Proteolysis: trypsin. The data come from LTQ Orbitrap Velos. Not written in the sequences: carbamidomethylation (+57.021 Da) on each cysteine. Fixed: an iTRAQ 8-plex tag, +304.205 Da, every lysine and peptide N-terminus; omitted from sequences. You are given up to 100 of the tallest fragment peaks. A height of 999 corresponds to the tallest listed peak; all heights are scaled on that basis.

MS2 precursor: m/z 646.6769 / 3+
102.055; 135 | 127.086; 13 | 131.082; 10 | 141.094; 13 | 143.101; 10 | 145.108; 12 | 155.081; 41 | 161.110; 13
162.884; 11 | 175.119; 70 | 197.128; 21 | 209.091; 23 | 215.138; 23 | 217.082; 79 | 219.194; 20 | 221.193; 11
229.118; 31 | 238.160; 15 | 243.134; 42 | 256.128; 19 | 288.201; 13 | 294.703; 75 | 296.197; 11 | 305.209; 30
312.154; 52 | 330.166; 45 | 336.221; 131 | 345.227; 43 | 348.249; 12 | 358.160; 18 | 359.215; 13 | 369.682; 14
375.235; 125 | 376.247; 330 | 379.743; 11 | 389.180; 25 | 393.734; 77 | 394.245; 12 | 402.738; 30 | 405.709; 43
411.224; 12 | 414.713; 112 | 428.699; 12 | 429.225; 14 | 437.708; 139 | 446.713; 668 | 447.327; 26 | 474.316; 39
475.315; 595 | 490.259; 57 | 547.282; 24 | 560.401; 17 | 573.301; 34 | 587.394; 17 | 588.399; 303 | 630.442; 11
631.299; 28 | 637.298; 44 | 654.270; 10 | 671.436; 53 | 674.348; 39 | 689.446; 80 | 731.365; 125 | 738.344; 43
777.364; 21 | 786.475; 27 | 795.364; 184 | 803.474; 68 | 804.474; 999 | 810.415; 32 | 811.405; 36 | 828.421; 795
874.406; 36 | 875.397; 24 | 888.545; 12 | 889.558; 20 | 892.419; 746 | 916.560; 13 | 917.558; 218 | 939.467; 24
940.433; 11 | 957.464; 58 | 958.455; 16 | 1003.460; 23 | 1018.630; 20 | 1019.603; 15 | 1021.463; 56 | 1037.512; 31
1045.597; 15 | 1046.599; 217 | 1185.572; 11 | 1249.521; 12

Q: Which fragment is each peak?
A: 102.055: imm E, 127.086: internal-PG-CO, 155.081: internal-PG, 175.119: y1, 197.128: internal-LT-H2O, 215.138: internal-LT, 217.082: internal-TD, 229.118: internal-DL, 243.134: internal-LE, 256.128: internal-PGT, 288.201: y2, 305.209: cleaved tag, 312.154: internal-LTD-H2O, 330.166: internal-LTD, 348.249: a1, 358.160: internal-DLE, 369.682: y6^2+, 375.235: y3, 376.247: b1, 389.180: y7-H2O^2+, 414.713: y8-CH4SO^2+, 437.708: y8-H2O^2+, 446.713: y8^2+, 447.327: a2, 475.315: b2, 490.259: y4, 560.401: a3, 573.301: y5-CH4SO, 588.399: b3, 637.298: y5, 671.436: b4-H2O, 674.348: y6-CH4SO, 689.446: b4, 731.365: y7-CH4SO, 738.344: y6, 777.364: y7-H2O, 786.475: b5-H2O, 795.364: y7, 804.474: b5, 828.421: y8-CH4SO, 874.406: y8-H2O, 875.397: y8-NH3, 889.558: a6, 892.419: y8, 917.558: b6, 957.464: y9-CH4SO, 1003.460: y9-H2O, 1021.463: y9, 1046.599: b7, 1185.572: y11-CH4SO

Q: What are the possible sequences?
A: AVLTDLEPGTM[+15.9949]DSIR
Conf.: 0.99

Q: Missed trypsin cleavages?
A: Zero.

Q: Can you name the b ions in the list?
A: b1, b2, b3, b4, b5, b6 and b7.

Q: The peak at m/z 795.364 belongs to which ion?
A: The signal at m/z 795.364 is annotated y7: the last 7 residues (GTMDSIR), charge 1+.